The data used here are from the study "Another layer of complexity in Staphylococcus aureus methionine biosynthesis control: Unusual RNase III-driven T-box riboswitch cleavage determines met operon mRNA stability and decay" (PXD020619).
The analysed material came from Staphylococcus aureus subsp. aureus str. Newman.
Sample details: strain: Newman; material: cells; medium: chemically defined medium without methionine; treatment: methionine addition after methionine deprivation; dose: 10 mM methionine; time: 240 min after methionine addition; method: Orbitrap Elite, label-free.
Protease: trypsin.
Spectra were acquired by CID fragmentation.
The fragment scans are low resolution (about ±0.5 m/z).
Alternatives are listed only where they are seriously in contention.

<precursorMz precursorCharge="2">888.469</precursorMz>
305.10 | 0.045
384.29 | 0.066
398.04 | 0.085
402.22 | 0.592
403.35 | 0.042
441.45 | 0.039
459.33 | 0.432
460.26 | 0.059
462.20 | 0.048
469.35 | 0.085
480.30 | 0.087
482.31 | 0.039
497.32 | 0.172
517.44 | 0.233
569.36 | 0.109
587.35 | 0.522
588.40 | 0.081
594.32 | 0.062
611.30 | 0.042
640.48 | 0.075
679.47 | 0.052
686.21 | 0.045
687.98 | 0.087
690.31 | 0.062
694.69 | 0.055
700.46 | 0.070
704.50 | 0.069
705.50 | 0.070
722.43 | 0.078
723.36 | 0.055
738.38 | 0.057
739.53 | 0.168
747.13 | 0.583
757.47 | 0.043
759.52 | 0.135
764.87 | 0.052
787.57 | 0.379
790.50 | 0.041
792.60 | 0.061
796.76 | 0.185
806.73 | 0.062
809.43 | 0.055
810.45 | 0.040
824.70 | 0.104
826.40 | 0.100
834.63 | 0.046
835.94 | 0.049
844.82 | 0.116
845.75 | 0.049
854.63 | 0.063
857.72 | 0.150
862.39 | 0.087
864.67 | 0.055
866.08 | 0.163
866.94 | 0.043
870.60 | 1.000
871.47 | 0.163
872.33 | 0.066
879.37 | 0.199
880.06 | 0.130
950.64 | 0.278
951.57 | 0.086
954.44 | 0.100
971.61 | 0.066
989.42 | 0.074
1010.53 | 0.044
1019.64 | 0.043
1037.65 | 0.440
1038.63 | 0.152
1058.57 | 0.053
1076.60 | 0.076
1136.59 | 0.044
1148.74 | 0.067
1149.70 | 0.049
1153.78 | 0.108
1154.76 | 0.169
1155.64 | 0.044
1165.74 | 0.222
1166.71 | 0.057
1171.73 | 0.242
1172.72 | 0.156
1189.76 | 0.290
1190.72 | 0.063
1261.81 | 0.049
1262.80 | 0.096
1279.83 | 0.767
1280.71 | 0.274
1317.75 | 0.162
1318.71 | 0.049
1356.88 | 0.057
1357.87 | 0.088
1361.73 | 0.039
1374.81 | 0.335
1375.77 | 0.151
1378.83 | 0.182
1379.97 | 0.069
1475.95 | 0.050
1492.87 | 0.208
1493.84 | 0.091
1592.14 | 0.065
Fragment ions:
  384.29 y4-H2O+
  402.22 y4+
  403.35 y4+ isotope
  469.35 a5+
  480.30 b5-NH3+
  497.32 b5+
  569.36 y5-H2O+
  587.35 y5+
  588.40 y5+ isotope
  594.32 b6-NH3+
  611.30 b6+
  640.48 y11++
  687.98 b12++
  700.46 y6+
  722.43 b7-NH3+
  739.53 b7+
  747.13 y13++
  787.57 y7+
  796.76 y14++
  809.43 b8-NH3+
  826.40 b8+
  879.37 p-H2O++
  950.64 y8+
  951.57 y8+ isotope
  971.61 b9-H2O+
  989.42 b9+
  1019.64 y9-H2O+
  1037.65 y9+
  1038.63 y9+ isotope
  1058.57 b10-H2O+
  1076.60 b10+
  1148.74 y10-NH3+
  1149.70 y10-NH3+ isotope
  1165.74 y10+
  1166.71 y10+ isotope
  1171.73 b11-H2O+
  1172.72 b11-H2O+ isotope
  1189.76 b11+
  1190.72 b11+ isotope
  1261.81 y11-H2O+
  1262.80 y11-NH3+
  1279.83 y11+
  1280.71 y11+ isotope
  1356.88 b12-H2O+
  1361.73 y12-NH3+
  1374.81 b12+
  1375.77 b12+ isotope
  1378.83 y12+
  1379.97 y12+ isotope
  1492.87 y13+
  1493.84 y13+ isotope
Ranking:
1) SPVNVNQSYSIK(cam)PGTK (0.90)
Theoretical neutral mass: 1774.9214 Da